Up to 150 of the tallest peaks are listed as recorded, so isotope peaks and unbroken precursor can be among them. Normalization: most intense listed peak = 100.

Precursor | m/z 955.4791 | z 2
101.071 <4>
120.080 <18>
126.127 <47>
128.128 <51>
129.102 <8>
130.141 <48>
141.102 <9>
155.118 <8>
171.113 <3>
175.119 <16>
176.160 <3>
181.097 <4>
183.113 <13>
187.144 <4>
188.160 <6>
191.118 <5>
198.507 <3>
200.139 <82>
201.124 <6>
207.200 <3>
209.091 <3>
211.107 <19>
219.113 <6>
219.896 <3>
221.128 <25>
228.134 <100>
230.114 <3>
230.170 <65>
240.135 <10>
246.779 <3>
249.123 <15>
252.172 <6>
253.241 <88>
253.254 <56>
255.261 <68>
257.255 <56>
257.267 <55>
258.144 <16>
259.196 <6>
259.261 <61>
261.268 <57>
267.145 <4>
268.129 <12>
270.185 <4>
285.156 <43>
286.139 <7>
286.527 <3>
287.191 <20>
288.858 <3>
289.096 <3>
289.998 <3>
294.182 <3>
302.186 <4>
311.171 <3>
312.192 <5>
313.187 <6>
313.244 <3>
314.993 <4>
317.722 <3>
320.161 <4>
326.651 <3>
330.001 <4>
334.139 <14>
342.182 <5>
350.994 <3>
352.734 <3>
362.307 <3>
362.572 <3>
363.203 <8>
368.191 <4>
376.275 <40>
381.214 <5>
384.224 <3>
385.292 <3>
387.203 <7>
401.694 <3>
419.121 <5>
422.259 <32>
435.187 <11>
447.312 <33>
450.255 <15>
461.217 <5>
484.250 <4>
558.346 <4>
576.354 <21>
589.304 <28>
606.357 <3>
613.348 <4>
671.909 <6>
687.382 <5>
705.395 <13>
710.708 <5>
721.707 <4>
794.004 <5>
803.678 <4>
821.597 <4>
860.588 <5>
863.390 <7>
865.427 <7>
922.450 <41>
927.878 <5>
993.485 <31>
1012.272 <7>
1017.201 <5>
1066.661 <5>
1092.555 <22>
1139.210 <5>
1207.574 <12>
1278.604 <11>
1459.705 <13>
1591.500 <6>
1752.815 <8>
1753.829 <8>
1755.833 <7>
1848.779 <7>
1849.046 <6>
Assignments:
376.275 y1
447.312 y2
576.354 y3
705.395 y4
865.427 y5
922.450 y6
993.485 y7
1092.555 y8
1207.574 y9
1278.604 y10
228.134 b2
285.156 b3
384.224 b4
558.346 y3-18
687.382 y4-18
211.107 b2-17
267.145 b3-18
268.129 b3-17
200.139 a2
240.135 int. GVT-18
258.144 int. GVT
286.139 int. ADV
289.096 int. AGC[Carbamidomethyl]
320.161 int. TFA
334.139 int. FAD
419.121 int. C[Carbamidomethyl]EE
435.187 int. TFAD
120.080 immonium F
230.170 cleaved tag
126.127 tag reporter
128.128 tag reporter
130.141 tag reporter
Suggested sequence: NIGVTFADVAGC[Carbamidomethyl]EEAK[TMT6plex], near certain
Precursor error: -0.9 ppm
Share of listed intensity explained: 46%
Bond coverage: 13 of 15
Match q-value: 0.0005
Neutral mass: 1908.944 Da

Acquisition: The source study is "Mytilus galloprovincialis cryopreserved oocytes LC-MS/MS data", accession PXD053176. The sample originates from Mytilus galloprovincialis. Sample details: material: oocytes; multiplexed conditions: seawater control, DMSO 1.5 M, ethylene glycol 1.5 M, each cryoprotectant with flash freezing or monitored slow freezing; fraction: 3. The proteins had been digested by trypsin. These spectra were measured on LTQ Orbitrap Elite.